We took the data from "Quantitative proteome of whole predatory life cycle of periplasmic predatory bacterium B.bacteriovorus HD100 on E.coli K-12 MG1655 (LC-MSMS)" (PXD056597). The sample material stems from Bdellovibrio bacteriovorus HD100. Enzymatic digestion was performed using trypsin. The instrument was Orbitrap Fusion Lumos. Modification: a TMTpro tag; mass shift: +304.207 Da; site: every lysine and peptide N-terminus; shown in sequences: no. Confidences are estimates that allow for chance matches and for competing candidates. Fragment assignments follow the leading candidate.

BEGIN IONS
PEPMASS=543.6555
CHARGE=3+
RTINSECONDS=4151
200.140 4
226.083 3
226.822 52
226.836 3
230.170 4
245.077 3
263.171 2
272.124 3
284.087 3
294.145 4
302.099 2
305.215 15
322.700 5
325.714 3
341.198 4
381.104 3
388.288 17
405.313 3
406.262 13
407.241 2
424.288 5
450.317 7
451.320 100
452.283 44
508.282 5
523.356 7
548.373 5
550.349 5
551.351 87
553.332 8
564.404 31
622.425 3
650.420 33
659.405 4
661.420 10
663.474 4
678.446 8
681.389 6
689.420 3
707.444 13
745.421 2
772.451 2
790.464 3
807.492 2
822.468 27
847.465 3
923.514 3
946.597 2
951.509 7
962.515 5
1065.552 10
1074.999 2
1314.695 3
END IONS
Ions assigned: y1 +K = 451.320, y2 +L = 564.404, y3 +N = 678.446, y4 +E = 807.492, b1 +F = 452.283, b2 +V = 551.351, b3 +V = 650.420, b4 +G = 707.444, b5 +D = 822.468, b6 +E = 951.509, b7 +N = 1065.552, y3-NH3 = 661.420, y4-NH3 = 790.464, y6-NH3 = 962.515, a1 = 424.288, a2 = 523.356, a3 = 622.425, a6 = 923.514, int(DE) = 245.077, int(VGD) = 272.124, int(GDE-H2O) = 284.087, int(GDE) = 302.099, intact tag = 305.215
Top hit: FVVGDENLK (confidence 99%)
Elemental formula: C62[13C]14H123N13[15N]4O21 | Share of listed intensity explained: 70% | Bond coverage: 8 of 8 | Source protein: Probable chemoreceptor glutamine deamidase CheD (cheD, Q6MJE9) | Residues: 105-113 | Organism: Bdellovibrio bacteriovorus | Order not shown by the fragments: none